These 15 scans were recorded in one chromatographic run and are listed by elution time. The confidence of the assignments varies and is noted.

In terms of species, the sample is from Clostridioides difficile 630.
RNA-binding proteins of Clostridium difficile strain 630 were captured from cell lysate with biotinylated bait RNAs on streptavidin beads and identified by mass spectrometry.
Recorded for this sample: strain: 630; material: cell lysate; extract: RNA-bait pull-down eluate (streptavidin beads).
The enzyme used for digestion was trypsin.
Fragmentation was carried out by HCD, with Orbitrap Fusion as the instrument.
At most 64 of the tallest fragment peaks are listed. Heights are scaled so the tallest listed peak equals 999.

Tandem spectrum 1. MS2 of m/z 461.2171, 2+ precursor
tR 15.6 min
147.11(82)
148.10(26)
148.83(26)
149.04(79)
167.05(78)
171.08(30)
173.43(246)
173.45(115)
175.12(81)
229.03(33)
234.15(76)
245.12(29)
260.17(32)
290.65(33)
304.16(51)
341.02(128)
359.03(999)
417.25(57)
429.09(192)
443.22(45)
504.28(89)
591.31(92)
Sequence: ESNSSLER, probability 0.90
Calculated monoisotopic mass: 920.4199 Da | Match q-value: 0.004 | Protein match: Phosphatase (CD630_25610, Q182P9) | Position in protein: 163-170 | Species: Clostridioides difficile
Assigned peaks:
175.12 → y(1)
304.16 → y(2)
417.25 → y(3)
504.28 → y(4)
591.31 → y(5)

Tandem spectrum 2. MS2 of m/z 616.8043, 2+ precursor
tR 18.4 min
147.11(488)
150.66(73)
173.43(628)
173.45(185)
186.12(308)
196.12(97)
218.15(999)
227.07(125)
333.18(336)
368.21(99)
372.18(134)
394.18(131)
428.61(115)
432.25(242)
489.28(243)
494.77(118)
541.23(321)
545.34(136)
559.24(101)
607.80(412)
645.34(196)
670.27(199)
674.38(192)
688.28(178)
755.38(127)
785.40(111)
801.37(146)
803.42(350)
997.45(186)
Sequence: EDGKEEIVDAK, probability 0.99
Calculated monoisotopic mass: 1231.5932 Da | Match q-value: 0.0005 | Protein match: Heat shock protein 90 (Heat shock protein HtpG)(High temperature protein G) (htpG, Q18D10) | Position in protein: 231-241 | Species: Clostridioides difficile
Assigned peaks:
147.11 → y(1)
186.12 → int. GK
218.15 → y(2)
227.07 → b(2)-H2O
333.18 → y(3)
372.18 → int. EEI
432.25 → y(4)
494.77 → y(9)^2
541.23 → b(5)-H2O
545.34 → y(5)
559.24 → b(5)
607.80 → parent-H2O^2
670.27 → b(6)-H2O
674.38 → y(6)
688.28 → b(6)
785.40 → y(7)-H2O
801.37 → b(7)
803.42 → y(7)
997.45 → b(9)-H2O

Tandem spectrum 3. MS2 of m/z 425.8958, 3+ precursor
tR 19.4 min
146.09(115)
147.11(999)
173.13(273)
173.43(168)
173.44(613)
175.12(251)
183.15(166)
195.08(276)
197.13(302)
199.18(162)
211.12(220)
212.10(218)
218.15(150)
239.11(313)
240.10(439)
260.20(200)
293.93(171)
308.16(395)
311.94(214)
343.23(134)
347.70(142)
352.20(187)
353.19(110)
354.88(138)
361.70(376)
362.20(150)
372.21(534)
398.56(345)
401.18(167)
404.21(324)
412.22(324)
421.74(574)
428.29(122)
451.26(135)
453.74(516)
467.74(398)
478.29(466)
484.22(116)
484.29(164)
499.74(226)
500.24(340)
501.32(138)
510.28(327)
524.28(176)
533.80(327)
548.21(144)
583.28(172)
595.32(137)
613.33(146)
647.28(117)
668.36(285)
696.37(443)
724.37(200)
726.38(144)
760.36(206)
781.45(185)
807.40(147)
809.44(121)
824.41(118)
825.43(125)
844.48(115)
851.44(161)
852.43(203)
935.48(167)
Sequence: QQIVRDEM(+15.99)LK, probability 0.99
Calculated monoisotopic mass: 1274.6653 Da | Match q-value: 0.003 | Protein match: Translation initiation factor IF-2 (infB, Q18BH4) | Position in protein: 415-424 | Species: Clostridioides difficile
Assigned peaks:
147.11 → y(1)
239.11 → b(2)-H2O
240.10 → b(2)-NH3
260.20 → y(2)
343.23 → y(3)-CH4SO
352.20 → b(3)-H2O
353.19 → b(3)-NH3
361.70 → b(6)-H2O^2
362.20 → b(6)-NH3^2
372.21 → y(6)-CH4SO^2
401.18 → int. RDE
404.21 → y(6)^2
421.74 → y(7)-CH4SO^2
451.26 → b(4)-H2O
453.74 → y(7)^2
499.74 → b(8)-H2O^2
500.24 → int. VRDE
510.28 → y(8)^2
548.21 → int. RDEM(+15.99)
807.40 → y(6)
851.44 → b(7)-H2O
852.43 → b(7)-NH3

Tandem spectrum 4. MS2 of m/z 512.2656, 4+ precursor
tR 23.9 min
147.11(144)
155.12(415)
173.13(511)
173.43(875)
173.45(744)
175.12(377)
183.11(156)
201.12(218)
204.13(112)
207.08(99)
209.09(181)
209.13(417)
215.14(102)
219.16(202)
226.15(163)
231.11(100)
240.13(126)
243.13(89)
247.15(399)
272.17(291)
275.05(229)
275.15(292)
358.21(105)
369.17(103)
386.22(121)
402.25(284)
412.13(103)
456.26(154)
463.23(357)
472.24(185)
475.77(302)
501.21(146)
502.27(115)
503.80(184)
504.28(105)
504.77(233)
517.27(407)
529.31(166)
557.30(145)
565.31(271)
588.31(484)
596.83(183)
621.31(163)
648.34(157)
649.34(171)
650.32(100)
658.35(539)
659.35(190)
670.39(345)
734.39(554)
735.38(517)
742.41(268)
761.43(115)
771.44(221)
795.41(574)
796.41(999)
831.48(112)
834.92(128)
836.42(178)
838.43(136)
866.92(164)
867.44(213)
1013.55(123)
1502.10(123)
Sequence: LSLGEEM(+15.99)KEEIIEEKPR, probability 0.99
Calculated monoisotopic mass: 2045.0351 Da | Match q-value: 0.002 | Protein match: ATP-dependent RNA helicase CshA (CD630_07610, Q189V7) | Position in protein: 426-442 | Species: Clostridioides difficile
Assigned peaks:
173.13 → a(2)
175.12 → y(1)
183.11 → b(2)-H2O
201.12 → b(2)
272.17 → y(2)
386.22 → y(6)^2
529.31 → y(4)
658.35 → y(5)
771.44 → y(6)
834.92 → y(14)-CH4SO^2
866.92 → y(14)^2
1013.55 → y(8)

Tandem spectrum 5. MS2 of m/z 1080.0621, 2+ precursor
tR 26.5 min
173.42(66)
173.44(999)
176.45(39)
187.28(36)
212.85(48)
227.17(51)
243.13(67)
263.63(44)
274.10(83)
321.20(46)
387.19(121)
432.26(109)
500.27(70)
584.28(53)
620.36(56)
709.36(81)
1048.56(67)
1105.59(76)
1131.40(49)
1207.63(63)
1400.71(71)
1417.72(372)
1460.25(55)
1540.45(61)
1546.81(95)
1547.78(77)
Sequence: ILSGEIEPNTGSISITDKER, probability 0.90
Calculated monoisotopic mass: 2158.1117 Da | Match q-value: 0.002 | Protein match: ABC-type transport system, ATP-binding protein (CD630_20680, Q188D7) | Position in protein: 46-65 | Species: Clostridioides difficile
Assigned peaks:
227.17 → b(2)
274.10 → int. SGE
387.19 → int. LSGE
432.26 → y(3)
500.27 → b(5)
709.36 → y(13)^2
1048.56 → y(9)
1105.59 → y(10)
1400.71 → y(13)-NH3
1417.72 → y(13)

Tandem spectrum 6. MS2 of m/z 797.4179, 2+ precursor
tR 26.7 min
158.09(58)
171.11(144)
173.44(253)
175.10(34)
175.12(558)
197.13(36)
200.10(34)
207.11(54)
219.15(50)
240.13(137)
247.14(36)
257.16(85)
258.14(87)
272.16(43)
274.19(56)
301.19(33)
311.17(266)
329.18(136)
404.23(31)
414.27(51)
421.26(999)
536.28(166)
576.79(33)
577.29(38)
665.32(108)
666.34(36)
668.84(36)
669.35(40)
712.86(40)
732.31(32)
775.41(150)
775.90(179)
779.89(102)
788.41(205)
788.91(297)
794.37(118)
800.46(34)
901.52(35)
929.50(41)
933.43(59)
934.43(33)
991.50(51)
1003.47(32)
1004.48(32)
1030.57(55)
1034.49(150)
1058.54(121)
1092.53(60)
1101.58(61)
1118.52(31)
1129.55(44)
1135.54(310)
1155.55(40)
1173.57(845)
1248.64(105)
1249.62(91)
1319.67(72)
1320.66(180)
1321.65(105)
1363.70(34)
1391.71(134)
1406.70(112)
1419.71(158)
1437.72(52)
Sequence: GISALTTREEDFVR, probability 0.99
Calculated monoisotopic mass: 1592.8158 Da | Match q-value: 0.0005 | Protein match: DNA gyrase subunit A (gyrA, Q18C90) | Position in protein: 530-543 | Species: Clostridioides difficile
Assigned peaks:
158.09 → y(1)-NH3
171.11 → b(2)
175.12 → y(1)
219.15 → int. FV-CO
240.13 → b(3)-H2O
247.14 → int. FV
257.16 → y(2)-NH3
258.14 → b(3)
272.16 → int. ISA
274.19 → y(2)
301.19 → a(4)
311.17 → b(4)-H2O
329.18 → b(4)
404.23 → y(3)-NH3
421.26 → y(3)
536.28 → y(4)
576.79 → y(9)^2
577.29 → y(9)^2+i
665.32 → y(5)
668.84 → y(11)^2
669.35 → y(11)^2+i
788.41 → parent-H2O^2
788.91 → parent-NH3^2
794.37 → y(6)
800.46 → b(8)
929.50 → b(9)
933.43 → y(7)-NH3
1034.49 → y(8)-NH3
1058.54 → b(10)
1135.54 → y(9)-NH3
1155.55 → b(11)-H2O
1173.57 → b(11)
1319.67 → y(11)-NH3
1391.71 → a(13)
1406.70 → y(12)-NH3
1419.71 → b(13)

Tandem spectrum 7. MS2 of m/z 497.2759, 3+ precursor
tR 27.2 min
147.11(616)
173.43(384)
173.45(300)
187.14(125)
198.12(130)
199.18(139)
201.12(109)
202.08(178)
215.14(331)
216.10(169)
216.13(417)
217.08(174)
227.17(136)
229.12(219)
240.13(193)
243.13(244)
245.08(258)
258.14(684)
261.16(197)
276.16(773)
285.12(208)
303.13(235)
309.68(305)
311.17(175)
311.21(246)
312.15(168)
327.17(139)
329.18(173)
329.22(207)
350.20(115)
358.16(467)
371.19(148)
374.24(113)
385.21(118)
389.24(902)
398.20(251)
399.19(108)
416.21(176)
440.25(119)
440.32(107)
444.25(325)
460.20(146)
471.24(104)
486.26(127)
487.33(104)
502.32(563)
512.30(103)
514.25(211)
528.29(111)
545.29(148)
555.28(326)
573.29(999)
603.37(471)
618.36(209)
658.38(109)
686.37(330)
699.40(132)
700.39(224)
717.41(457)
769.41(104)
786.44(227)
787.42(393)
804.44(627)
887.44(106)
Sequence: SKLDELSNTLIEK, probability 0.99
Calculated monoisotopic mass: 1488.8035 Da | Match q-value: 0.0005 | Protein match: Carbon monoxide dehydrogenase (cooS, Q18CR1) | Position in protein: 371-383 | Species: Clostridioides difficile
Assigned peaks:
147.11 → y(1)
187.14 → int. TL-CO
198.12 → b(2)-H2O
199.18 → int. LI-CO
201.12 → int. LS
202.08 → int. SN
215.14 → int. TL
216.10 → int. NT
216.13 → b(2)
217.08 → int. DE-CO
227.17 → int. LI
229.12 → int. LD
243.13 → int. EL
245.08 → int. DE
258.14 → y(2)-H2O
276.16 → y(2)
285.12 → int. SNT-H2O
303.13 → int. SNT
311.17 → int. NTL-H2O
311.21 → b(3)-H2O
329.18 → int. NTL
329.22 → b(3)
350.20 → y(6)-H2O^2
358.16 → int. LDE
389.24 → y(3)
416.21 → int. LSNT
444.25 → b(4)
471.24 → int. LDEL
486.26 → int. KLDE
502.32 → y(4)
545.29 → a(5)
555.28 → b(5)-H2O
573.29 → b(5)
603.37 → y(5)
658.38 → a(6)
686.37 → b(6)
699.40 → y(6)-H2O
700.39 → y(6)-NH3
717.41 → y(6)
786.44 → y(7)-H2O
787.42 → y(7)-NH3
804.44 → y(7)
887.44 → b(8)

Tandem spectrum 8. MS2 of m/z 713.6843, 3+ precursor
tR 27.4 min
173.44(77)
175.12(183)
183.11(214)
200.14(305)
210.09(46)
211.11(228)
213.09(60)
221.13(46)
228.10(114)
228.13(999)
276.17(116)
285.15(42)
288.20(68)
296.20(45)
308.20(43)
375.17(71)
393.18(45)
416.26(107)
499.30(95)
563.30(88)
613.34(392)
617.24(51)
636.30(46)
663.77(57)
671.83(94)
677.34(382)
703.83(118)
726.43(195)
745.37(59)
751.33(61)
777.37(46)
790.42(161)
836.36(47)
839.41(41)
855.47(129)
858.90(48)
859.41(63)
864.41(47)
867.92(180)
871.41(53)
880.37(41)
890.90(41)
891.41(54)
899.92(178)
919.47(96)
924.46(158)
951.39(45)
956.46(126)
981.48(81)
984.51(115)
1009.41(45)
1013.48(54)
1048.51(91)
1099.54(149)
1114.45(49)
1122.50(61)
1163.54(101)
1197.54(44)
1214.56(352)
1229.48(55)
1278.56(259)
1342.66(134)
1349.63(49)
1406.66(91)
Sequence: INIGSTFKDDEEINM(+15.99)QIR, probability 0.99
Calculated monoisotopic mass: 2138.0314 Da | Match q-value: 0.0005 | Protein match: Cell shape-determining protein MreB (mreB2, Q18B05) | Position in protein: 224-241 | Species: Clostridioides difficile
Assigned peaks:
175.12 → y(1)
200.14 → a(2)
211.11 → b(2)-NH3
228.13 → b(2)
276.17 → int. FK
285.15 → int. NIG
288.20 → y(2)
393.18 → int. GSTF
416.26 → y(3)
499.30 → y(4)-CH4SO
563.30 → y(4)
613.34 → y(5)-CH4SO
671.83 → y(11)-CH4SO^2
677.34 → y(5)
703.83 → y(11)^2
726.43 → y(6)-CH4SO
745.37 → y(12)-CH4SO^2
777.37 → y(12)^2
790.42 → y(6)
839.41 → y(14)-CH4SO^2
855.47 → y(7)-CH4SO
867.92 → y(15)-CH4SO^2
871.41 → y(14)^2
891.41 → y(15)-NH3^2
899.92 → y(15)^2
919.47 → y(7)
924.46 → y(16)-CH4SO^2
956.46 → y(16)^2
981.48 → y(17)-CH4SO^2
984.51 → y(8)-CH4SO
1013.48 → y(17)^2
1048.51 → y(8)
1099.54 → y(9)-CH4SO
1163.54 → y(9)
1214.56 → y(10)-CH4SO
1278.56 → y(10)
1342.66 → y(11)-CH4SO
1349.63 → b(12)
1406.66 → y(11)

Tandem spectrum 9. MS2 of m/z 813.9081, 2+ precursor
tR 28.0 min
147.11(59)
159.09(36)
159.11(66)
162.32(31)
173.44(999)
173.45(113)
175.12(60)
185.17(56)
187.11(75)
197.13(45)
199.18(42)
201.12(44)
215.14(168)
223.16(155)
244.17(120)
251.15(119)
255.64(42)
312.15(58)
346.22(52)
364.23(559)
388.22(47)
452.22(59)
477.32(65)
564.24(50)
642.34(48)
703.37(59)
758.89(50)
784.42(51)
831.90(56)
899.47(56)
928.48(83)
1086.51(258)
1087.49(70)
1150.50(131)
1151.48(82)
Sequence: LLHIPDELDESAM(+15.99)K, probability 0.90
Calculated monoisotopic mass: 1625.7971 Da | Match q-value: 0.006 | Protein match: Transcriptional regulator, SorC family (cggR, Q181U1) | Position in protein: 203-216 | Species: Clostridioides difficile
Assigned peaks:
147.11 → y(1)
199.18 → a(2)
346.22 → b(3)-H2O
364.23 → b(3)
452.22 → y(4)
477.32 → b(4)
564.24 → y(5)-NH3
1150.50 → y(10)

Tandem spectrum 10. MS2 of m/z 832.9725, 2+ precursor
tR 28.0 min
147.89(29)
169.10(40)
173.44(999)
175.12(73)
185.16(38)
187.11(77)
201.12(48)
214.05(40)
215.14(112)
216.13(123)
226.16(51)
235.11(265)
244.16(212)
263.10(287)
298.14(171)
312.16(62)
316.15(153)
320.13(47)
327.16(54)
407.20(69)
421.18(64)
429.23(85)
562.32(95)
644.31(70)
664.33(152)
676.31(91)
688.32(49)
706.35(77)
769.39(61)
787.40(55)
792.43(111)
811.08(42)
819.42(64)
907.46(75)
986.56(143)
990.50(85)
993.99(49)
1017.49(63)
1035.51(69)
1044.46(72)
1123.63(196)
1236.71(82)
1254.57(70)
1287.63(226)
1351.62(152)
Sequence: DSIIIHEGELAALKR, probability 0.90
Calculated monoisotopic mass: 1663.9257 Da | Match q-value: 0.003 | Protein match: Translation initiation factor IF-2 (infB, Q18BH4) | Position in protein: 590-604 | Species: Clostridioides difficile
Assigned peaks:
175.12 → y(1)
298.14 → b(3)-H2O
316.15 → b(3)
429.23 → b(4)
562.32 → y(10)^2
986.56 → y(9)
1123.63 → y(10)
1236.71 → y(11)

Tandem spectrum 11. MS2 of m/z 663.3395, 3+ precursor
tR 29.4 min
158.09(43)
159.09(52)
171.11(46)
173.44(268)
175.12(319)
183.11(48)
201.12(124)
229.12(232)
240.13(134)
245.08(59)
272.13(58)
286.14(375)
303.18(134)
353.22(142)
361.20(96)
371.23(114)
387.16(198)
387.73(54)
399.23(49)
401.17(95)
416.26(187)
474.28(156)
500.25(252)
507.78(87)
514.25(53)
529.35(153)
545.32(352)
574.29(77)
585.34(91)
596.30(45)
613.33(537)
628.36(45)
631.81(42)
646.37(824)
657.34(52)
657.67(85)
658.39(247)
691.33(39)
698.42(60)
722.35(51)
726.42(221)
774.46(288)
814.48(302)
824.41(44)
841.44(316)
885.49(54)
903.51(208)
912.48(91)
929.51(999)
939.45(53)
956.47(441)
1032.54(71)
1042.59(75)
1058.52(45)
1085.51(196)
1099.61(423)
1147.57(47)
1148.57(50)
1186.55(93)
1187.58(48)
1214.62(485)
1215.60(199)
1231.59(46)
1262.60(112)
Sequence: RDDLLLDDEEKTALWR, probability 0.99
Calculated monoisotopic mass: 1987.0011 Da | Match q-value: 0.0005 | Protein match: Transcription termination factor Rho (rho, Q180Y6) | Position in protein: 477-492 | Species: Clostridioides difficile
Assigned peaks:
158.09 → y(1)-NH3
159.09 → imm. W
175.12 → y(1)
201.12 → int. DL-CO
229.12 → int. DL
245.08 → int. DE
361.20 → y(2)
387.16 → b(3)
387.73 → y(6)^2
474.28 → y(3)
500.25 → b(4)
507.78 → y(8)-H2O^2
545.32 → y(4)
574.29 → y(9)^2
585.34 → a(5)
596.30 → b(5)-NH3
613.33 → b(5)
628.36 → y(5)-H2O
631.81 → y(10)^2
646.37 → y(5)
657.34 → parent-H2O^3
657.67 → parent-H2O^3+i
698.42 → a(6)
722.35 → b(12)^2
726.42 → b(6)
774.46 → y(6)
824.41 → b(7)-NH3
841.44 → b(7)
885.49 → y(7)-H2O
903.51 → y(7)
956.47 → b(8)
1032.54 → y(8)
1085.51 → b(9)
1147.57 → y(9)
1148.57 → y(9)+i
1262.60 → y(10)

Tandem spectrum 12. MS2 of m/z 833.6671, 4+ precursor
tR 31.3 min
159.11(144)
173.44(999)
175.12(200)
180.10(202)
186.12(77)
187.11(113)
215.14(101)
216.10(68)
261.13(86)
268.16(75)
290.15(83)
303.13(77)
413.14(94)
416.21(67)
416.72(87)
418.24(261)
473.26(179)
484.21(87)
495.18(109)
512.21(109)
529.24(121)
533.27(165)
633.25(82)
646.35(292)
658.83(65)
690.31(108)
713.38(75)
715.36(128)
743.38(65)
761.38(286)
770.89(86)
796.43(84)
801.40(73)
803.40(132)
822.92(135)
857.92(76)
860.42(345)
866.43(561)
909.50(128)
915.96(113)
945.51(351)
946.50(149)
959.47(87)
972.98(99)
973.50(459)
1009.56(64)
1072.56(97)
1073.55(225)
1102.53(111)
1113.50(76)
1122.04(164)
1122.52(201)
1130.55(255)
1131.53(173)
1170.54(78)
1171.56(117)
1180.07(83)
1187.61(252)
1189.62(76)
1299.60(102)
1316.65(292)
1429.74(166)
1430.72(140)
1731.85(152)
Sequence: LM(+15.99)DGKEIGIVGGSNNVSSQIENQLADIDKDR, probability 0.99
Calculated monoisotopic mass: 3330.6362 Da | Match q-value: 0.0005 | Protein match: Cell wall binding protein cwp2 (cwp2, Q183M5) | Position in protein: 490-520 | Species: Clostridioides difficile
Assigned peaks:
159.11 → int. VS-CO
175.12 → y(1)
186.12 → int. GK
187.11 → int. VS
216.10 → int. SQ
261.13 → b(2)
290.15 → y(2)
303.13 → int. SSQ
416.21 → int. SSQI
416.72 → y(7)^2
418.24 → y(3)
473.26 → y(8)^2
533.27 → y(4)
646.35 → y(5)
658.83 → y(11)^2
690.31 → b(6)
715.36 → y(12)^2
743.38 → y(6)-H2O
761.38 → y(6)
770.89 → y(13)-NH3^2
803.40 → b(7)
822.92 → y(14)^2
857.92 → y(15)-NH3^2
860.42 → b(8)
866.43 → y(15)^2
909.50 → b(9)-CH4SO
915.96 → y(16)^2
945.51 → y(8)
972.98 → y(17)^2
973.50 → b(9)
1072.56 → b(10)
1073.55 → y(9)
1122.04 → y(21)-NH3^2
1130.55 → y(21)^2
1171.56 → y(22)-NH3^2
1180.07 → y(22)^2
1187.61 → y(10)
1299.60 → y(11)-NH3
1316.65 → y(11)
1429.74 → y(12)
1731.85 → y(15)

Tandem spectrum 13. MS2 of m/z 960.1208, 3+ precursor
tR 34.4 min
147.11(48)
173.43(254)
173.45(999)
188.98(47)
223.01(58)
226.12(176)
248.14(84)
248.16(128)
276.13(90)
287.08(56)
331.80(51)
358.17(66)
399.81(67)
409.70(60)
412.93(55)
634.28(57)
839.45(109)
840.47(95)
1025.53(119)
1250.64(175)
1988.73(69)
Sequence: QFVEEITKM(+15.99)EDDFPQWYTDVITK, probability 0.90
Calculated monoisotopic mass: 2877.3419 Da | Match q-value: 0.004 | Protein match: Proline--tRNA ligase 2 (proS2, Q18CD7) | Position in protein: 7-29 | Species: Clostridioides difficile
Assigned peaks:
147.11 → y(1)
248.14 → a(2)
248.16 → y(2)
276.13 → b(2)
358.17 → b(3)-NH3
839.45 → y(7)
1025.53 → y(8)
1250.64 → y(10)

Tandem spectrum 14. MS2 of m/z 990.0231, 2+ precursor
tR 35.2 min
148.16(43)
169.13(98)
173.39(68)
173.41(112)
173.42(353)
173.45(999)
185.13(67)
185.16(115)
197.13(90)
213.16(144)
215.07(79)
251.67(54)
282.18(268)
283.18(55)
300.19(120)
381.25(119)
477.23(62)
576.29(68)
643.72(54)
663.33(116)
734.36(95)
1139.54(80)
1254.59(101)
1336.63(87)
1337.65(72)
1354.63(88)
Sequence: VLSVLNVDYELASVDGGTK, probability 0.90
Calculated monoisotopic mass: 1978.0259 Da | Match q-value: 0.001 | Protein match: Cytosol non-specific dipeptidase (pepD, Q189Q4) | Position in protein: 235-253 | Species: Clostridioides difficile
Assigned peaks:
185.16 → a(2)
213.16 → b(2)
282.18 → b(3)-H2O
300.19 → b(3)
381.25 → b(4)-H2O
477.23 → y(5)
576.29 → y(6)
663.33 → y(7)
734.36 → y(8)
1139.54 → y(11)
1254.59 → y(12)
1336.63 → y(13)-NH3

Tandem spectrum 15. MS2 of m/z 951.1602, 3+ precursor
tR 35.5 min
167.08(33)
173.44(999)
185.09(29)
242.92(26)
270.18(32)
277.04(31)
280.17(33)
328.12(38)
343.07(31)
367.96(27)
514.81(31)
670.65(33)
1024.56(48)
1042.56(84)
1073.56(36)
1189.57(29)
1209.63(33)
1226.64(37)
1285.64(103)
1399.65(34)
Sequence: ETGTLIRDGVPSILNPDDANALEEALK, probability 0.60
Assigned peaks:
328.12 → int. PDD
1024.56 → b(10)-H2O
1042.56 → b(10)
1073.56 → y(10)
1209.63 → b(12)-NH3
1226.64 → b(12)
1285.64 → y(12)